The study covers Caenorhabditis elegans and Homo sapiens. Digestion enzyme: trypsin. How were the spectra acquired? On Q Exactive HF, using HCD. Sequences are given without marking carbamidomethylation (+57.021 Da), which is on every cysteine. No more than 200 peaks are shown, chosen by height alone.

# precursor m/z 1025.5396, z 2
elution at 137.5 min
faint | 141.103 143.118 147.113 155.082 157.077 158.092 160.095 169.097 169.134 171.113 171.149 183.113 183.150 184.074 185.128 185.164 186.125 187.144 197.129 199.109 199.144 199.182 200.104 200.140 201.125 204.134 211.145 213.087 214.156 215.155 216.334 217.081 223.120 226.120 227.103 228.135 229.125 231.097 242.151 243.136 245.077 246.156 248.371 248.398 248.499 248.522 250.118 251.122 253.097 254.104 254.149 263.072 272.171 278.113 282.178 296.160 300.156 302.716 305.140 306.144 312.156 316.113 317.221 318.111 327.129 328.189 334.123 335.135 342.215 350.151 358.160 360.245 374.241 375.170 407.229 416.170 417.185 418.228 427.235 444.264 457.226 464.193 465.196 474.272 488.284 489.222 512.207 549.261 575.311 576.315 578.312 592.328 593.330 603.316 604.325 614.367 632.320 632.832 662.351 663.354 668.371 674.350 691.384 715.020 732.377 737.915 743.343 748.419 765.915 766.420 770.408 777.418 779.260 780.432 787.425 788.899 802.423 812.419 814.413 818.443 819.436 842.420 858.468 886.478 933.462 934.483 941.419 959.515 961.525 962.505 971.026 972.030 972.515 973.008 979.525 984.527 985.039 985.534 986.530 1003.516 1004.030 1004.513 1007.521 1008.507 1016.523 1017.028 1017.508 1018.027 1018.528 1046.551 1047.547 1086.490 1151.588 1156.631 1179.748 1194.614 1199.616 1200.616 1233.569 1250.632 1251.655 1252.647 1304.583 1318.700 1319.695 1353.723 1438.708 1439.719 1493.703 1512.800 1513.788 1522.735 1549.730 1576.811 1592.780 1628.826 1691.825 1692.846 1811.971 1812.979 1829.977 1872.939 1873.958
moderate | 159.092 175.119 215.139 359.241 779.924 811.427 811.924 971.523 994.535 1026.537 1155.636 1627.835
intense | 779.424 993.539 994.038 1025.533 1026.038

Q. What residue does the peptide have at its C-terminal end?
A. R = arginine.

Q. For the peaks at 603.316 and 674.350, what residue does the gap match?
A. Taking the difference yields 71.034, in agreement with alanine (A), residue mass 71.037.

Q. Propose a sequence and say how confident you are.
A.
- TLVDM(+15.99)RYPSLAIAEDIAR (secure, 99%)

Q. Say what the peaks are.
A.
158.092: y_1-NH3
175.119: y_1
187.144: a_2
197.129: b_2-H2O
215.139: b_2
246.156: y_2
300.156: int DIA
316.113: int AED
328.189: int LVD
342.215: y_3-NH3
358.160: int EDI
359.241: y_3
360.245: y_3 iso1
474.272: y_4
603.316: y_5
604.325: y_5 iso1
632.320: b_11++
668.371: b_6-CH4SO
674.350: y_6
732.377: b_6
770.408: y_7-NH3
779.424: y_14-CH4SO++
779.924: y_14-CH4SO++ iso1
780.432: y_14-CH4SO++ iso2
787.425: y_7
788.899: b_14++
802.423: y_14-H2O++
811.427: y_14++
811.924: y_14++ iso1
812.419: y_14++ iso2
858.468: y_8
993.539: prec-CH4SO++
994.038: prec-CH4SO++ iso1
994.535: prec-CH4SO++ iso2
1016.523: prec-H2O++
1017.028: prec-H2O++ iso1
1025.533: prec++
1026.038: prec++ iso1
1026.537: prec++ iso2
1155.636: y_11
1156.631: y_11 iso1
1318.700: y_12
1319.695: y_12 iso1
1512.800: b_14-CH4SO
1576.811: b_14
1627.835: b_15-CH4SO
1628.826: b_15-CH4SO iso1
1691.825: b_15

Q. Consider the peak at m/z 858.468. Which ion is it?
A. Assignment for m/z 858.468: y_8, i.e. the last 8 residues (AIAEDIAR), charge 1+.

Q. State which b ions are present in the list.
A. b2, b6, b11, b14 and b15.

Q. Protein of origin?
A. Vitellogenin-6 (vit-6, P18948, Caenorhabditis elegans), residues 449 to 466.